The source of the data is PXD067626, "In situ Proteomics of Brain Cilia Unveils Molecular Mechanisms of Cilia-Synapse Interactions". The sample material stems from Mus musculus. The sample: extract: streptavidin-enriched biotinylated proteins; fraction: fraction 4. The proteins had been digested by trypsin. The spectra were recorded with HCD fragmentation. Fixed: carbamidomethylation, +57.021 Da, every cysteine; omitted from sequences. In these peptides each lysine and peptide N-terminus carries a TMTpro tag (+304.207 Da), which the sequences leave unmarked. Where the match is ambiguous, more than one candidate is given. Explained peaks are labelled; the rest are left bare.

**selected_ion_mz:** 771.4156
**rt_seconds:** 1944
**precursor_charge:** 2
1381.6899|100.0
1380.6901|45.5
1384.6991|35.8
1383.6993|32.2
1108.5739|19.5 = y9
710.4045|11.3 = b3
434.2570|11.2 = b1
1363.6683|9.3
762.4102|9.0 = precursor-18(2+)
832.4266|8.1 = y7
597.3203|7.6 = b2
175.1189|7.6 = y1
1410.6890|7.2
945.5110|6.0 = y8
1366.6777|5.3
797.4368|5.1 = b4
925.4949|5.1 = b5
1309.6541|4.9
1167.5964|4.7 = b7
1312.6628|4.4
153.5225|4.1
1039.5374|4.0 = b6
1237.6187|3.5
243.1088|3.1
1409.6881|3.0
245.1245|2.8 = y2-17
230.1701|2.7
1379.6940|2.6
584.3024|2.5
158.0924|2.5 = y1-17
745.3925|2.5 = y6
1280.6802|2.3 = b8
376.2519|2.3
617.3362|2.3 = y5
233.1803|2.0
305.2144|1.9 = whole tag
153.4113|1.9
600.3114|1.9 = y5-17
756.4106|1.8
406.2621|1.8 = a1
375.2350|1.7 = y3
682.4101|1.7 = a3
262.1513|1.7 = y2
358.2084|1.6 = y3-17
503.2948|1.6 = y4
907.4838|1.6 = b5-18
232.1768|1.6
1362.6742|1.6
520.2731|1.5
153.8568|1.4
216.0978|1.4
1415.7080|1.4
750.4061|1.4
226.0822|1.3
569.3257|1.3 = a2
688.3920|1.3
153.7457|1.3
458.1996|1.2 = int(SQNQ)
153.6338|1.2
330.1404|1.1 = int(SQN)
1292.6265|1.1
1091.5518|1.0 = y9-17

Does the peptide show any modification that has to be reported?
No, there is none to report.

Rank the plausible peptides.
EYLSQNQLSR (confidence 0.99)

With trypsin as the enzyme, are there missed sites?
The peptide contains none.